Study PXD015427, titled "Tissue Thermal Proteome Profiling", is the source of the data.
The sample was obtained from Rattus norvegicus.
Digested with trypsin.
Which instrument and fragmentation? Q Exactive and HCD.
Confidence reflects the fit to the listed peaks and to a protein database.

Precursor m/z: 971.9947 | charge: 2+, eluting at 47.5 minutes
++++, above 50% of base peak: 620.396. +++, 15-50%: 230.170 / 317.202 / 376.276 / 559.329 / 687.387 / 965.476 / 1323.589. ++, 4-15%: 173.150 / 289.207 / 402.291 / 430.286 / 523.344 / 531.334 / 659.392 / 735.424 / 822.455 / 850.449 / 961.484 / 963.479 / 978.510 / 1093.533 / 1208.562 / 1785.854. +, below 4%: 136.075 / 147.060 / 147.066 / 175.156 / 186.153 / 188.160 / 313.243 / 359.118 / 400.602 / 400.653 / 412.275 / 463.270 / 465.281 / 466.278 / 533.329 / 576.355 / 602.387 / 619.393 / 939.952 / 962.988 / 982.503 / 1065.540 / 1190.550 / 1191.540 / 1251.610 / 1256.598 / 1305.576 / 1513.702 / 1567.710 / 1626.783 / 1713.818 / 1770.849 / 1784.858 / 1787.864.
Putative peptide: [TMT6plex]-SLEQYDQDDPFK[TMT6plex]
ID confidence: high, 99%
Chemical formula: C81[13C]8H133N17[15N]2O29; Theoretical neutral mass: 1941.9726 Da; Mass error: +1.2 ppm; Intensity explained: 89%; Bonds covered: 11 of 11; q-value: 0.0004; Protein match: Epidermal growth factor receptor pathway substrate 15-like 1 (Eps15l1, A0A0G2QC53); Position in protein: 560-571; Organism: Rattus norvegicus; Stretches of unproven order: none
Labelled peaks: 136.075 (imm. Y), 230.170 (tag ion), 289.207 (a1+), 317.202 (b1+), 359.118 (internal DQD), 376.276 (y1+), 402.291 (a2+), 412.275 (b2-H2O+), 430.286 (b2+), 523.344 (y2+), 531.334 (a3+), 559.329 (b3+), 602.387 (y3-H2O+), 620.396 (y3+), 659.392 (a4+), 687.387 (b4+), 735.424 (y4+), 822.455 (a5+), 850.449 (b5+), 961.484 (y6-NH3+), 962.988 (precursor-H2O++), 963.479 (precursor-NH3++), 965.476 (b6+), 978.510 (y6+), 1065.540 (a7+), 1093.533 (b7+), 1190.550 (b8-H2O+), 1191.540 (b8-NH3+), 1208.562 (b8+), 1256.598 (y8+), 1305.576 (b9-H2O+), 1323.589 (b9+), 1513.702 (y10+), 1567.710 (b11+), 1626.783 (y11+)